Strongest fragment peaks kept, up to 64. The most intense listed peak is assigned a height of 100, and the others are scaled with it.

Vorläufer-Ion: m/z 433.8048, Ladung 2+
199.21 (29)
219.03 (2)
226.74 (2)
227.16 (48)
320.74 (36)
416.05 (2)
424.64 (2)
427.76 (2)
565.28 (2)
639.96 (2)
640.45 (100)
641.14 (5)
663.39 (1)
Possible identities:
#1 LLPILLGK (90%)
Modified residues: none; Calculated mass: 865.6001 Da; Intensity explained: 93%; Cleavages seen: 2 of 7; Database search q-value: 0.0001; Protein match: Uncharacterized protein (AB1Y20_015864, A0AB34K2M4); Protein's organism: Prymnesium parvum; Order not shown by the fragments: P3-L6, G7-K8
Peak annotations:
y6: 640.45
y6++: 320.74
b2: 227.16
b6: 663.39
a2: 199.21
p-H2O++: 424.64

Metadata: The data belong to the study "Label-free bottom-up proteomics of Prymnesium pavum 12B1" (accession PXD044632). Species of origin: Prymnesium parvum. Recorded for this sample: strain: 12B1; material: lyophilized cell pellet; extract: tryptic peptides (urea/SDS lysate). Digestion enzyme: trypsin. Mass spectrometer Orbitrap Fusion, fragmentation CID. Fragment m/z values are accurate only to about 0.5.